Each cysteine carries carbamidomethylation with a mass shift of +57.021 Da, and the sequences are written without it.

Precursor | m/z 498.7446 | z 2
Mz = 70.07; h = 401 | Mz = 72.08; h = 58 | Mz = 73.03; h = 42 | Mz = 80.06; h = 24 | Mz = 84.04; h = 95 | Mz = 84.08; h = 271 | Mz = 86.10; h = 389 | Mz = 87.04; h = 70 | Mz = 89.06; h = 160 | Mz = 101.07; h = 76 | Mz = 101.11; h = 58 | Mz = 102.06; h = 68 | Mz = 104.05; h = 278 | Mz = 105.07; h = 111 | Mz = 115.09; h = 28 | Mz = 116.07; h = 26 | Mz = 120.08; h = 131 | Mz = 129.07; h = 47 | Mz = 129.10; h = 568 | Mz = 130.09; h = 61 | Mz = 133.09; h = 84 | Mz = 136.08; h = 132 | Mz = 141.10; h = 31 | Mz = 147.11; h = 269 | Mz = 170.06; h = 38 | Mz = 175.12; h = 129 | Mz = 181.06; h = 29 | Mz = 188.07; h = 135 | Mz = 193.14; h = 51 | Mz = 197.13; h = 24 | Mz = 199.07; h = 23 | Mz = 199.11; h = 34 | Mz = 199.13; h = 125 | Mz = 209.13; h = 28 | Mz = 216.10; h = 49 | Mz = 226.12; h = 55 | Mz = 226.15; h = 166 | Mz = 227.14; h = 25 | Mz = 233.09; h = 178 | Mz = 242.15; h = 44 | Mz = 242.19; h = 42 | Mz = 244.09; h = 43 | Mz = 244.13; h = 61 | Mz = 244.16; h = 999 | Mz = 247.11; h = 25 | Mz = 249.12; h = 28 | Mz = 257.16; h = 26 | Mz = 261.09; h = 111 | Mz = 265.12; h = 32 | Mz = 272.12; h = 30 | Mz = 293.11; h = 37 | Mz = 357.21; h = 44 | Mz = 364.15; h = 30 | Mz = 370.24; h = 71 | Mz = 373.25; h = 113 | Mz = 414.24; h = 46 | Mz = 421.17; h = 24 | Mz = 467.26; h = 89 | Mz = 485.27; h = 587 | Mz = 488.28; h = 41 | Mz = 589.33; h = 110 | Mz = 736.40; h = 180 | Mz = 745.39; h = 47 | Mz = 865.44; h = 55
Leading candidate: MEFTDVVR
Est. probability: 99%
Mods: none; Chemical formula: C43H69N11O14S; Monoisotopic mass: 995.4746 Da; Precursor mass error: +0.0 ppm; Explained intensity: 21%; Backbone bonds with an ion: 6 of 7; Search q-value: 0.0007; Protein match: Nitroreductase (MSMEI_5022, I7GDL6); Measured neutral mass: 995.475 Da; Residues whose order the peaks leave open: none
Peak labels:
* 72.08 = immonium V
* 84.04 = immonium E-18
* 102.06 = immonium E
* 104.05 = immonium M
* 120.08 = immonium F
* 175.12 = y1
* 233.09 = a2
* 257.16 = y2-17
* 261.09 = b2
* 373.25 = y3
* 488.28 = y4
* 589.33 = y5
* 736.40 = y6
* 865.44 = y7

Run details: organism=Mycolicibacterium smegmatis MC2 155. Experimental condition: strain: MC2155; treatment: anti-FLAG co-immunoprecipitation. Cleaved with trypsin. What were the spectra measured on? Q Exactive.